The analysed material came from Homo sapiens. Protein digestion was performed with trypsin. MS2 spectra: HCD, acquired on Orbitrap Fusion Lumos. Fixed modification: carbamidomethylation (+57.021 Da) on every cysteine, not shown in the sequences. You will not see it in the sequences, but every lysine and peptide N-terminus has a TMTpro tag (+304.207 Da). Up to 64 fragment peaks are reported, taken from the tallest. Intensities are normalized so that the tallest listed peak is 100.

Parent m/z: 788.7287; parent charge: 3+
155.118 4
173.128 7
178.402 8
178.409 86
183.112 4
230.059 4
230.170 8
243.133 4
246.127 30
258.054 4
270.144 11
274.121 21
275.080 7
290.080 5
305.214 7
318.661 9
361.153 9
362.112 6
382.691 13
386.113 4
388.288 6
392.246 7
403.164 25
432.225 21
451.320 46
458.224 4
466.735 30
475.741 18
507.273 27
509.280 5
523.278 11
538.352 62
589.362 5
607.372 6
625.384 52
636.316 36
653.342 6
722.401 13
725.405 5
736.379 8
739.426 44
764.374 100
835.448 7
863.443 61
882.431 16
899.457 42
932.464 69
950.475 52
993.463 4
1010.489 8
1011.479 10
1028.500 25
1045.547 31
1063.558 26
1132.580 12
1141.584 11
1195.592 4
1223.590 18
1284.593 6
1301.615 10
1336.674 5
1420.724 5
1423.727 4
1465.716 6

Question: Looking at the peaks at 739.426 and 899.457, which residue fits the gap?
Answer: Difference 160.031, in line with cysteine (C) with carbamidomethylation (residue mass 160.031).

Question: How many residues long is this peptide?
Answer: It contains 15 residues.

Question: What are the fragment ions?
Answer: 243.133 is internal LE | 246.127 is internal IC-CO | 274.121 is internal IC | 275.080 is internal CN | 290.080 is internal EC | 305.214 is whole tag | 361.153 is internal SIC | 362.112 is internal CNS | 392.246 is b1 | 403.164 is internal CLE | 451.320 is y1 | 507.273 is b2 | 538.352 is y2 | 607.372 is y3-H2O | 625.384 is y3 | 636.316 is b3 | 722.401 is y4-NH3 | 736.379 is a4 | 739.426 is y4 | 764.374 is b4 | 835.448 is a5 | 863.443 is b5 | 882.431 is y5-NH3 | 899.457 is y5 | 932.464 is b6-H2O | 950.475 is b6 | 1010.489 is y6-H2O | 1011.479 is y6-NH3 | 1028.500 is y6 | 1045.547 is b7-H2O | 1063.558 is b7 | 1141.584 is y7 | 1195.592 is a8 | 1223.590 is b8 | 1284.593 is y8-NH3 | 1301.615 is y8 | 1336.674 is b9 | 1465.716 is b10

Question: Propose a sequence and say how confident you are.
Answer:
- SDEQVSICLECNSSK (prob. 99%)

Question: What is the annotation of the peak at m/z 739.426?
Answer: m/z: 739.426 | Ion: y4 | Description: the last 4 residues (NSSK), charge 1+

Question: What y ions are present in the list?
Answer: y1, y2, y3, y4, y5, y6, y7 and y8.

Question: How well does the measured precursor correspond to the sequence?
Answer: We calculate m/z 788.7271, so the error is +2.1 ppm.

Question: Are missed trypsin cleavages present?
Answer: No, none.